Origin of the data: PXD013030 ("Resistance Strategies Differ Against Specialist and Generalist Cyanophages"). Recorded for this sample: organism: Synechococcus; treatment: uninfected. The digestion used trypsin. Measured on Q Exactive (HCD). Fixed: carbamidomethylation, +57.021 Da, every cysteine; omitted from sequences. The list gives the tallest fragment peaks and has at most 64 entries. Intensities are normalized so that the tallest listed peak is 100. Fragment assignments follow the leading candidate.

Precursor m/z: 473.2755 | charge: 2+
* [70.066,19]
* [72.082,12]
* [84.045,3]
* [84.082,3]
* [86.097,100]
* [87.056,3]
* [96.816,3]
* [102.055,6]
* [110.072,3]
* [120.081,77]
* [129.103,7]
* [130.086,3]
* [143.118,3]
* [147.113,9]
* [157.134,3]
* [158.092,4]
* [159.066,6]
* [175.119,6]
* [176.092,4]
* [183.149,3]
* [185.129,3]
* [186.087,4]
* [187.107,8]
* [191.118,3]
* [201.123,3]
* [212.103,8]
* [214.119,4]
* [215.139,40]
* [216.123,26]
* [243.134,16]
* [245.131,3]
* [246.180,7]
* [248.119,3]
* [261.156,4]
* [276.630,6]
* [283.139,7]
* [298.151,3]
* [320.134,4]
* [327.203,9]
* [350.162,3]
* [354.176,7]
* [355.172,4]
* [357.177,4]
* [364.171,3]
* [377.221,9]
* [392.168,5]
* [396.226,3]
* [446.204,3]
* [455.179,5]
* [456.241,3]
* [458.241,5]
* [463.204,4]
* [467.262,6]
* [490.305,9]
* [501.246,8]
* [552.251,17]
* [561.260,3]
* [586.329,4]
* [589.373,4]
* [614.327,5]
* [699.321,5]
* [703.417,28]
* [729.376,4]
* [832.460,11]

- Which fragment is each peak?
  y1 +K 147.11, y2 +V 246.18, y3 +M 377.22, y4 +L 490.31, y5 +V 589.37, y6 +N 703.42, y7 +E 832.46, b2 +LE 243.13, b3 +N 357.18, b4 +V 456.24, y1-18 129.10, y1-17 130.09, a2 215.14, int NV 214.12, int LM 245.13, int NVL 327.20, int NVLM 458.24, immonium V 72.08, immonium E-18 84.05, immonium K-17 84.08, immonium L/I 86.10, immonium N 87.06, immonium E 102.06

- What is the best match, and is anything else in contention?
    LENVLMVK	99%

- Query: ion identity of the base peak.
  The signal at m/z 86.097 is annotated immonium L/I: the immonium ion of leucine or isoleucine.

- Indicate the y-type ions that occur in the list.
  y1, y2, y3, y4, y5, y6 and y7.

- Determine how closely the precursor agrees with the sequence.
  Calculated m/z: 473.2755; error: 0.0 ppm.